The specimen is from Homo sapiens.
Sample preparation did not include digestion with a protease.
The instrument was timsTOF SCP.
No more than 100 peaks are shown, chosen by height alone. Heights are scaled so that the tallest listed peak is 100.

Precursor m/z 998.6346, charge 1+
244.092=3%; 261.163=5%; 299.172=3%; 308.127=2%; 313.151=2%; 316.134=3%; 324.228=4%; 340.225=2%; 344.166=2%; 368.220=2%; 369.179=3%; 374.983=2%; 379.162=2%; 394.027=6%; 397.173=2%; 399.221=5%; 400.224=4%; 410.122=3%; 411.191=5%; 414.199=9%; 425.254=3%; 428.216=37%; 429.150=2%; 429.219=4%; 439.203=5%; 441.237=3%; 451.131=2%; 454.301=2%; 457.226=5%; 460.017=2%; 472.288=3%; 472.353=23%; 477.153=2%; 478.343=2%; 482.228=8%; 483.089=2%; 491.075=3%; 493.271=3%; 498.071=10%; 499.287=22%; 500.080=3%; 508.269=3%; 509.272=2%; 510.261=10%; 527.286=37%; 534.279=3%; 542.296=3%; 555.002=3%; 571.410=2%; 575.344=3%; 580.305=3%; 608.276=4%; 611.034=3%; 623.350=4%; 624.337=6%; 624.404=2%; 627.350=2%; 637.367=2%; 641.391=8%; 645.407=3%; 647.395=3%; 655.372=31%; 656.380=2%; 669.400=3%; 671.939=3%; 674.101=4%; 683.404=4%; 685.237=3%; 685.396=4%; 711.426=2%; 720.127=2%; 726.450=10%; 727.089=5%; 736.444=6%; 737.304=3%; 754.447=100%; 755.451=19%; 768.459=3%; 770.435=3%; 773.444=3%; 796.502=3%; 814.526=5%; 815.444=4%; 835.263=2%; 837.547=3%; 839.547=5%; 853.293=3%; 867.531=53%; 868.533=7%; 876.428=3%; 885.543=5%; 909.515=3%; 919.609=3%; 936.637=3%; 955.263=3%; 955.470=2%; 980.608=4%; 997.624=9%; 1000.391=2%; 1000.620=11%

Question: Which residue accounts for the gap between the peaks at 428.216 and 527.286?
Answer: The step is 99.070; valine (V) has residue mass 99.068 and matches it.

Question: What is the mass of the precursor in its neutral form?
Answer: 997.627 Da, found by subtracting 1.00728 from the m/z and multiplying the difference by 1.

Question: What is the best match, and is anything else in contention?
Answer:
1. LANEVKVLL | 99%

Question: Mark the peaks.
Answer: 472.353 [y4] | 571.410 [y5] | 885.543 [y8] | 299.172 [b3] | 428.216 [b4] | 527.286 [b5] | 655.372 [b6] | 754.447 [b7] | 867.531 [b8] | 796.502 [y7-18] | 411.191 [b4-17] | 510.261 [b5-17] | 637.367 [b6-18] | 736.444 [b7-18] | 400.224 [a4] | 499.287 [a5] | 726.450 [a7] | 839.547 [a8] | 980.608 [precursor-18] | 244.092 [int(NE)] | 414.199 [int(ANEV)] | 429.219 [b4 M+1] | 656.380 [b6 M+1] | 755.451 [b7 M+1] | 868.533 [b8 M+1]

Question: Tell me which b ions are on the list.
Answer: b3, b4, b5, b6, b7 and b8.

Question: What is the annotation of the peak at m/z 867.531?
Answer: At m/z 867.531: b8, corresponding to the first 8 residues (LANEVKVL), charge 1+.

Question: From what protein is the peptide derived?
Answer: Myosin-9 (MYH9, P35579), residues 1229 to 1237.

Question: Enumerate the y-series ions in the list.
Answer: y4, y5 and y8.